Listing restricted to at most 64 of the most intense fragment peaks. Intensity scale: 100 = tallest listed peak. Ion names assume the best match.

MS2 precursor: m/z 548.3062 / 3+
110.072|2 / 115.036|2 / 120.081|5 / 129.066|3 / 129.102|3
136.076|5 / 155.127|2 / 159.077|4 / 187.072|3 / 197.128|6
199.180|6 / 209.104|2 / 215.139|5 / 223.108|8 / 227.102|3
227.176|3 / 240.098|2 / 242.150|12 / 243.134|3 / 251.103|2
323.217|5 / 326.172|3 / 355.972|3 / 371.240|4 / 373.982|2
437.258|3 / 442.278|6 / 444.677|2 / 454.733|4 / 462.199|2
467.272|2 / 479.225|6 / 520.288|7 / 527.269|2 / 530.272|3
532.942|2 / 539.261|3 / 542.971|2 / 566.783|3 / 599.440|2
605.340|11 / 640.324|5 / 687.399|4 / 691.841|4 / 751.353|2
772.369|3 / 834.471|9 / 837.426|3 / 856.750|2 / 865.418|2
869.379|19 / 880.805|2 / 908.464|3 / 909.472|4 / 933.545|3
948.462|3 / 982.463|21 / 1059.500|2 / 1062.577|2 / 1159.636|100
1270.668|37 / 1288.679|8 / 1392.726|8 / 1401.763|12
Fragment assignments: y1 155.127 | y3 323.217 | y4 437.258 | y6 687.399 | y7 834.471 | y8 933.545 | y8++ 467.272 | y9 1062.577 | y10 1159.636 | y11 1288.679 | y12 1401.763 | b2 129.066 | b3 242.150 | y11-H2O 1270.668 | int. LL-CO 199.180 | int. LE-CO 215.139 | int. EP 227.102 | int. LL 227.176 | int. LE 243.134 | int. PEV 326.172 | H immonium 110.072 | F immonium 120.081
Call: AGLLEPEVFHLNPAK[Label:13C(6)15N(2)] - firm
Chemical formula: C70[13C]6H119N17[15N]2O21
Monoisotopic mass: 1641.8970 Da
Precursor mass error: -0.1 ppm
Share of listed intensity explained: 56%
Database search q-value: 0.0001
Protein: Carnitine O-palmitoyltransferase 2, mitochondrial (CPT2, P23786)
Observed mass: 1641.897 Da

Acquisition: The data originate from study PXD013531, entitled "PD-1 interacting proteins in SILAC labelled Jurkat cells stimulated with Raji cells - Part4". Sample species: Homo sapiens. The sample: strain: Jurkat T cells with heavy-labelled Raji B cells; material: PD-1-OST affinity-purified complexes from cell lysate; extract: Strep-Tactin affinity purification. Proteolytic enzyme: trypsin. Note that the instrument was Orbitrap Fusion Lumos. Where isotope peaks gave a fragment's charge, it was converted to its singly charged m/z.